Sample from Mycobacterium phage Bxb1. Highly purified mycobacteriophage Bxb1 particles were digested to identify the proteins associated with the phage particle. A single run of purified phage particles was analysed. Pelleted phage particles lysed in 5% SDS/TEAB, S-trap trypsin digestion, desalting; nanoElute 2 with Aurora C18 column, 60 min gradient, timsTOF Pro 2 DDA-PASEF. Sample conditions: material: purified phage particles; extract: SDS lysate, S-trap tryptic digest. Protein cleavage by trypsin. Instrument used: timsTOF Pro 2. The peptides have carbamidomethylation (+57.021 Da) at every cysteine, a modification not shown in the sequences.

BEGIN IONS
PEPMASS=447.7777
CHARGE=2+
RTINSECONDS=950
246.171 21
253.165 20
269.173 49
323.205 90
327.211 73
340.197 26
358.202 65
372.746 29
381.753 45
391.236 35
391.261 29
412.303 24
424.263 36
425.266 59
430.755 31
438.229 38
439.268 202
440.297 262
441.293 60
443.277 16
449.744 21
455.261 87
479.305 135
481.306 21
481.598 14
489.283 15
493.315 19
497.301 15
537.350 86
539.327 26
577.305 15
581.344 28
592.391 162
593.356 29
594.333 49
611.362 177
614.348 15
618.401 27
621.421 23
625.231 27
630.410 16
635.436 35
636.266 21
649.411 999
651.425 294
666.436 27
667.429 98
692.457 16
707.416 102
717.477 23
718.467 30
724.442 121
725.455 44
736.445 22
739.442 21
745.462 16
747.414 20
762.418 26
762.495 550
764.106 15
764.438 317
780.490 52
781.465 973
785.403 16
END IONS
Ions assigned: 781.47 y7; 762.50 b7; 764.44 y7-NH3; 440.30 b4; 439.27 prec-NH3²⁺; 611.36 y5; 479.31 internal RPPK; 724.44 y6; 707.42 y6-NH3; 323.21 internal PPK; 455.26 y4; 537.35 b5; 327.21 internal GIR; 358.20 y3; 594.33 y5-NH3; 381.75 b7²⁺; 438.23 y4-NH3; 424.26 internal GIRP; 391.24 y7²⁺; 372.75 b7-H2O²⁺; 340.20 y3-H2O; 412.30 a4; 745.46 b7-NH3
Peptide matches:
* LGIRPPKN (almost certain, 99%)
Modifications: none
Theoretical neutral mass: 893.5447 Da
Mass error: -4.3 ppm
Share of listed intensity explained: 58%
Organism: Mycobacterium phage
Residues the ladder does not order: P6-K7